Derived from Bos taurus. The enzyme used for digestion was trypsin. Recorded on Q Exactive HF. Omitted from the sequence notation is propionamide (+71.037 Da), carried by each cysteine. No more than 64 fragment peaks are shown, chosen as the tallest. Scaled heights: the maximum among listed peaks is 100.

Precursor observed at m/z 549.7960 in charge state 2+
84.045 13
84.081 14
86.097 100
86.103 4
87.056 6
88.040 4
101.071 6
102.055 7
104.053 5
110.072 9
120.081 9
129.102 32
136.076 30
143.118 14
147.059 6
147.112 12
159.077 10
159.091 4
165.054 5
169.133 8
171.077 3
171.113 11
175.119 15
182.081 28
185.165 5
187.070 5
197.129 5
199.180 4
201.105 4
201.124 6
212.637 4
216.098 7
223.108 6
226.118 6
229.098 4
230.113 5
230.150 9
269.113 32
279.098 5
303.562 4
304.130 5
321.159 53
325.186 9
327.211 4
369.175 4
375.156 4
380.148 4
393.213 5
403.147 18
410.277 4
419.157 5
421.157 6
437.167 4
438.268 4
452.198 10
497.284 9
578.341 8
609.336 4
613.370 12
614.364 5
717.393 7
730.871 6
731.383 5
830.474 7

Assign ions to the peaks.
{"imm. K-NH3": 84.081, "imm. L/I": 86.097, "imm. N": 87.056, "imm. Y": 136.076, "y1": 182.081, "b2": 230.150, "y2": 269.113, "int. PNL": 325.186, "b3": 393.213, "int. PNLI": 438.268, "b6": 717.393, "b7": 830.474}

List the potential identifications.
1. TKYPNLISY, probability 99%

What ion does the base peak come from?
Assignment for m/z 86.097: imm. L/I, i.e. the immonium ion of leucine or isoleucine.

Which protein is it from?
Epoxide hydrolase 1 (EPHX1, A0A3Q1M9R4), residues 470 to 478.

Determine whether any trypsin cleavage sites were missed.
1, C-terminal to K2.